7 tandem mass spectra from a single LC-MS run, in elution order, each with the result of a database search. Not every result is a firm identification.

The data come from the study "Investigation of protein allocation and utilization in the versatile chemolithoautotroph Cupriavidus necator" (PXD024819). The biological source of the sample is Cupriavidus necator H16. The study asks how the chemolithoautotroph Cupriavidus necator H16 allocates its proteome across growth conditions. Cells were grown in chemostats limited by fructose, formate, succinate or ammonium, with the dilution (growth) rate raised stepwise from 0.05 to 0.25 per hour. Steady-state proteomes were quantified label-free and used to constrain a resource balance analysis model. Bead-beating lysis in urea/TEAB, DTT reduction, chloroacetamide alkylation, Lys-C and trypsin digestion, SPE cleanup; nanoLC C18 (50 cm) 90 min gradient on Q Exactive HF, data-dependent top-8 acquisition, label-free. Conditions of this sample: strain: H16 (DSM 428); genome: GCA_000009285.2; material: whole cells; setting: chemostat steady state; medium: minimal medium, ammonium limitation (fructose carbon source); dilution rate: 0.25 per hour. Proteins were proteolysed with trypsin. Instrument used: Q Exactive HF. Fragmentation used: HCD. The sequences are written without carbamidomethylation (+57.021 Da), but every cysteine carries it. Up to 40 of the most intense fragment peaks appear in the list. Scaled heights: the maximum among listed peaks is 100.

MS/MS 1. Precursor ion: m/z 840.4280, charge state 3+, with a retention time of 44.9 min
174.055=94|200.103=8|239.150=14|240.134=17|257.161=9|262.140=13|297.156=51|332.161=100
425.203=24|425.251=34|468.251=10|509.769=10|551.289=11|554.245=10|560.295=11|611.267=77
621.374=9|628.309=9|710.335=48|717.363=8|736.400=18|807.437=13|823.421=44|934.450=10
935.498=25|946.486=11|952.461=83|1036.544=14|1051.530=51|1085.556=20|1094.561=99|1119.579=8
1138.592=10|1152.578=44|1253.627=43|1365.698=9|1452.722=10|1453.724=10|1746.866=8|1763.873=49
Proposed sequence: LW(+31.99)PAQKPVDAQTTVELVGEYDK, probability 0.90
Annotation: 200.103 int AQ, 257.161 int QK, 262.140 y2+, 297.156 int PAQ, 332.161 b2+, 425.203 y3+, 425.251 int PAQK, 468.251 b8-NH3++, 554.245 y4+, 611.267 y5+, 621.374 int PAQKPV, 628.309 b5+, 710.335 y6+, 823.421 y7+, 934.450 y8-H2O+, 935.498 b8-NH3+, 946.486 y17++, 952.461 y8+, 1051.530 y9+, 1085.556 y20-H2O++, 1094.561 y20++, 1138.592 b10+, 1152.578 y10+, 1253.627 y11+, 1452.722 y13+, 1453.724 y13+ 13C, 1763.873 y16+

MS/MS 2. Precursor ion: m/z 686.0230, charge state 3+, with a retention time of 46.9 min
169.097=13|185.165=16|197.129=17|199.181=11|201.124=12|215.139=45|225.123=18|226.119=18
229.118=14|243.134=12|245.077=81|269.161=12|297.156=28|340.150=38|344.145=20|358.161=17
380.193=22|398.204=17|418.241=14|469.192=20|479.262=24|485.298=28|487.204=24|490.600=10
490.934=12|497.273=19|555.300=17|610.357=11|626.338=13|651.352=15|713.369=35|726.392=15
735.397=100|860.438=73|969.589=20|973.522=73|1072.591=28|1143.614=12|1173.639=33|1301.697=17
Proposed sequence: ELDEVPAGATVIFSAHGVSR at M+1, probability 0.99
Annotation: 169.097 int PA, 197.129 int VP, 201.124 int TV, 215.139 a2+, 225.123 b2-H2O+, 226.119 int PAG, 229.118 int LD, 243.134 b2+, 245.077 int DE, 297.156 int PAGA, 340.150 b3-H2O+, 344.145 int DEV, 358.161 b3+, 398.204 int PAGAT, 418.241 y4+, 469.192 b4-H2O+, 487.204 b4+, 497.273 int PAGATV, 555.300 y5+, 626.338 y6+, 651.352 y13++, 713.369 y7+, 726.392 y15-H2O++, 735.397 y15++, 860.438 y8+, 973.522 y9+, 1072.591 y10+, 1173.639 y11+, 1301.697 y13+

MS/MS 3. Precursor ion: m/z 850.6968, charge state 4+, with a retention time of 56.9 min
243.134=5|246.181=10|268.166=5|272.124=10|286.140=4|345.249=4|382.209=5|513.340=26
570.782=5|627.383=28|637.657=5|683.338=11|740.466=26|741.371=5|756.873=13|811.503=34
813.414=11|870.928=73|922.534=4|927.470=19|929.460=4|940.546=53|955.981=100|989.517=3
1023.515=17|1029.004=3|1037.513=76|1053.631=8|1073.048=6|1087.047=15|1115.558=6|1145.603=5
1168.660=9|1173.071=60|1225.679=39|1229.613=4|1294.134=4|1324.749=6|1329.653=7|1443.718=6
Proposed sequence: RLQMPDRENPGAFIDIGYVGDIEAINPAVVK at M+2, probability 0.99
Annotation: 243.134 int IE, 246.181 y2+, 268.166 int PAV, 272.124 int VGD, 286.140 int DIG, 345.249 y3+, 382.209 int NPAV, 513.340 y5+, 570.782 b9++, 627.383 y6+, 637.657 b17+++, 683.338 b12++, 740.466 y7+, 741.371 b6+, 756.873 b13++, 811.503 y8+, 813.414 b14++, 870.928 b15++, 922.534 y9-H2O+, 927.470 b16++, 940.546 y9+, 955.981 b17++, 1029.004 b18-NH3++, 1037.513 b18++, 1053.631 y10+, 1087.047 b19++, 1115.558 b20++, 1168.660 y11+, 1173.071 b21++, 1225.679 y12+, 1229.613 b22++, 1294.134 b23++, 1324.749 y13+, 1329.653 b24++

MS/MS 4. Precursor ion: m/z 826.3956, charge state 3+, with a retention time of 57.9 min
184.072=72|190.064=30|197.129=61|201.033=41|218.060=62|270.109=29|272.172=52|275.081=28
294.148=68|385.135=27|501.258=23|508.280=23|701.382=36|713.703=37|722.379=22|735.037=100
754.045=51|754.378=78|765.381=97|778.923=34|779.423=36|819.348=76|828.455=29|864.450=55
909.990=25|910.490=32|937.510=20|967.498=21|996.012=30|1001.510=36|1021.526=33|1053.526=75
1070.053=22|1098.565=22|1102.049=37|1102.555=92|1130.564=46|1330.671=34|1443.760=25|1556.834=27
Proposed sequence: GCGPN(+0.98)GDYVLLDLTHVGAETIM(+15.99)K, probability 0.99
Annotation: 190.064 a2+, 218.060 b2+, 270.109 int GPN(+0.98), 275.081 b3+, 294.148 y2+, 385.135 int PN(+0.98)GD, 501.258 y9++, 508.280 y4+, 701.382 y7-CH4SO+, 722.379 y13++, 735.037 y20+++, 754.045 y21+++, 754.378 y21+++ 13C, 765.381 y7+, 778.923 y14++, 779.423 y14++ 13C, 828.455 y15++, 864.450 y8+, 909.990 y16++, 910.490 y16++ 13C, 937.510 y9-CH4SO+, 967.498 y17++, 996.012 y18++, 1001.510 y9+, 1021.526 y19-CH4SO++, 1053.526 y19++, 1070.053 y20-CH4SO++, 1098.565 y21-CH4SO++, 1102.049 y20++, 1102.555 y10+, 1130.564 y21++, 1330.671 y12+, 1443.760 y13+, 1556.834 y14+

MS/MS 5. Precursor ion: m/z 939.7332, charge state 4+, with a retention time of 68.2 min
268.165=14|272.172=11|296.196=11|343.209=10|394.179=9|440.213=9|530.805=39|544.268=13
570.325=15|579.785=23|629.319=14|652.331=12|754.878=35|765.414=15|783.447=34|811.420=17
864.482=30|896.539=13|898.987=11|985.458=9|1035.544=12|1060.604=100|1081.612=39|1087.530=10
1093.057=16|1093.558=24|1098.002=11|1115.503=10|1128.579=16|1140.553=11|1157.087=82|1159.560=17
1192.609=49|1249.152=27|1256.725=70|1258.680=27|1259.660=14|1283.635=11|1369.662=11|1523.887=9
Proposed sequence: QTGVAISSDVEAVLAGADCLIDFTRPEGTLAHVAAAK at M+2, probability 0.90
Annotation: 440.213 b5-NH3+, 570.325 b6+, 898.987 y17++, 1035.544 y19++, 1087.530 b11+, 1093.057 y20++, 1093.558 y20++ 13C, 1128.579 y21++, 1140.553 b12-H2O+, 1157.087 y22++, 1192.609 y23++, 1249.152 y24++

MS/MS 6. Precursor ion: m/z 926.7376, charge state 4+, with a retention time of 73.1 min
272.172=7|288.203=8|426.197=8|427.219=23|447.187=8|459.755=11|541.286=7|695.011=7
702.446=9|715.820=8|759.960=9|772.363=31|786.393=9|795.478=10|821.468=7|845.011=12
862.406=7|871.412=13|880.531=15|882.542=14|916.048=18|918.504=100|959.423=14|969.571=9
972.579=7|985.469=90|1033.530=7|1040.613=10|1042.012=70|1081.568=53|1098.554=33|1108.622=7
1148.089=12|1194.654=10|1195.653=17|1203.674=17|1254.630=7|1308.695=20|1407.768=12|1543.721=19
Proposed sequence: DLPEHMAALAEHDIPTIDLLVVNLYPFQQTVAK at M+2, probability 0.90
Annotation: 427.219 int DIPT, 459.755 y8++, 541.286 y9++, 695.011 b19+++, 715.820 b13++, 772.363 b14++, 862.406 b16-H2O++, 871.412 b16++, 918.504 y8+, 985.469 b18++, 1042.012 b19++, 1081.568 y9+, 1098.554 b20++, 1148.089 b21++, 1194.654 y10+, 1195.653 y10+ 13C, 1308.695 y11+, 1407.768 y12+, 1543.721 b14+

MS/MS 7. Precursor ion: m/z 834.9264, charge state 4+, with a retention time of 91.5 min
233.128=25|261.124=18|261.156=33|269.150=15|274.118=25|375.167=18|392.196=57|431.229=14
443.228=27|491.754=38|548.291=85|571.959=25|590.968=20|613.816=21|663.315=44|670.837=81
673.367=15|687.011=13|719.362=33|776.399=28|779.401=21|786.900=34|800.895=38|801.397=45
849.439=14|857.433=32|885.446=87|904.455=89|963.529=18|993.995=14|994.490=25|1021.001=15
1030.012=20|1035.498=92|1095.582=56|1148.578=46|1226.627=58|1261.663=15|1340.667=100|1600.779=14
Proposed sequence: (+26.02)-IETRFPDPLMNPYLGFSALLMAGLDGVMNK, probability 0.75; alternatively anything else, probability 0.25
Annotation: 233.128 int PY-CO, 261.124 int PY, 261.156 y2+, 269.150 b2+, 375.167 y3-NH3+, 392.196 y3+, 431.229 int PYLG, 443.228 b7++, 491.754 b8++, 548.291 y5+, 613.816 b10++, 663.315 y6+, 670.837 b11++, 673.367 b5+, 719.362 b12++, 776.399 y7+, 800.895 b13++, 801.397 b13++ 13C, 857.433 b14++, 885.446 b7+, 904.455 y9+, 993.995 b17-H2O++, 994.490 b17-NH3++, 1030.012 b18-NH3++, 1035.498 y10+, 1095.582 b9+, 1148.578 y11+, 1226.627 b10+, 1261.663 y12+, 1340.667 b11+, 1600.779 b13+